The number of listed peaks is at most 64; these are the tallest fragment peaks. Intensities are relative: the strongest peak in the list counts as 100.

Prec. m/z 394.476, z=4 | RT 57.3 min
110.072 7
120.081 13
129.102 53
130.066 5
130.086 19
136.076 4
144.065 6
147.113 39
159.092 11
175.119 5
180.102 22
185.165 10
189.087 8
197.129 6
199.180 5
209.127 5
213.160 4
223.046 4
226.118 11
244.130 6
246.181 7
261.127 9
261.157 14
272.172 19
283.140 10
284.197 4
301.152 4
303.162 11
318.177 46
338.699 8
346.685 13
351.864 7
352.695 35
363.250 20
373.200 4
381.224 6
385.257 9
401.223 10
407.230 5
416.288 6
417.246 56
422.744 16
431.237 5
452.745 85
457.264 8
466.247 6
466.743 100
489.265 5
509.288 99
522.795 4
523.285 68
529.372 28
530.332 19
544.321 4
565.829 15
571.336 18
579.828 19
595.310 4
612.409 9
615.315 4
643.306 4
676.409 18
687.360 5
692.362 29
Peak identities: y(1)-H2O at 129.10, y(1)-NH3 at 130.09, Imm-Y at 136.08, y(1) at 147.11, internal-LV-CO at 185.17, internal-VP at 197.13, y(4) 2+ at 209.13, internal-LV at 213.16, y(2)-NH3 at 244.13, y(2) at 261.16, y(3)-NH3 at 301.15, b(4) 2+ at 303.16, y(3) at 318.18, b(5) 2+ at 352.70, b(6) 2+ at 401.22, y(4) at 417.25, b(7) 2+ at 466.74, b(8) 2+ at 523.29, y(5) at 530.33, b(9) 2+ at 579.83, b(5)-NH3 at 687.36
Putative IDs: {"RYERVPMILVGNK": 0.99}
Formula: C70H119N21O18S | Calculated monoisotopic mass: 1573.8763 Da | Bonds covered: 9 of 12 | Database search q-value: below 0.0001 | Measured neutral mass: 1573.875 Da | Stretches of unproven order: R1-R4
Further peaks fit a co-eluting peptide: LM(ox)LAVVK [z=2] - y(2) at 246.18, b(2) at 261.13, y(4) at 416.29, y(5) at 529.37, b(5) at 544.32, y(6) at 676.41

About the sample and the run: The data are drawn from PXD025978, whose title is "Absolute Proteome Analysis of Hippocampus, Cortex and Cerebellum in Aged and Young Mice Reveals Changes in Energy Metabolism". The origin of the sample is Mus musculus. The sample: strain: C57BL/10J; extract: SDS lysate, MED FASP LysC and trypsin digest. The enzyme used for digestion was trypsin. Mass spectrometer: Q Exactive HF. Fragmentation method: HCD.